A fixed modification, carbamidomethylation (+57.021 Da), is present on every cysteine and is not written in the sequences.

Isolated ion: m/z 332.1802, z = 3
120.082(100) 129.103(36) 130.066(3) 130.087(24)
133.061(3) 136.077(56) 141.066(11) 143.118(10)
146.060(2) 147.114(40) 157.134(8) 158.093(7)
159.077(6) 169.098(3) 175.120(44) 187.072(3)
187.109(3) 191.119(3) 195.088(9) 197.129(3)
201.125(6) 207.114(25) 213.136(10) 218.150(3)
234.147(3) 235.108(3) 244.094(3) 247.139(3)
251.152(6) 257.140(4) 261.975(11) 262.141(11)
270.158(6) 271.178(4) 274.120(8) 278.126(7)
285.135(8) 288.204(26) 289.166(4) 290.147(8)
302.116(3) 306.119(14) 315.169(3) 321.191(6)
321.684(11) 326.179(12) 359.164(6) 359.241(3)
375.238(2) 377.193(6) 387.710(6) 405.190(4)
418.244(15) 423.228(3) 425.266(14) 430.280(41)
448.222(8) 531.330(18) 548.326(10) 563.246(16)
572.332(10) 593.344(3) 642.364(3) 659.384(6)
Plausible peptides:
  EGHVFHLR [fairly confident, 95%]
PTMs: none; Monoisotopic mass: 993.5144 Da; Precursor error: +4.3 ppm; Explained intensity: 35%; Bonds covered: 6 of 7; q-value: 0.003; Observed mass: 993.519 Da
Fragment matches:
y1+ +R 175.120
y2+ +L 288.204
y3+ +H 425.266
y3++ 213.136
y4+ +F 572.332
y6+++ +HV 270.158
y7+++ +G 289.166
b2+ +EG 187.072
y1-NH3+ 158.093
y2-NH3+ 271.178
b3-H2O+ 306.119
b4-H2O+ 405.190
a2+ 159.077
precursor-H2O+++ 326.179
imm(F) 120.082

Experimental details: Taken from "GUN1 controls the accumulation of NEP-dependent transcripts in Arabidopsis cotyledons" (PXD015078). Source species: Arabidopsis thaliana. Sample conditions: strain: Col-0; genotype: wild type; material: seedlings (cotyledons); treatment: lincomycin; time: 6 days after sowing; extract: soluble protein fraction. The proteins were cleaved with trypsin. Data acquired on Q Exactive.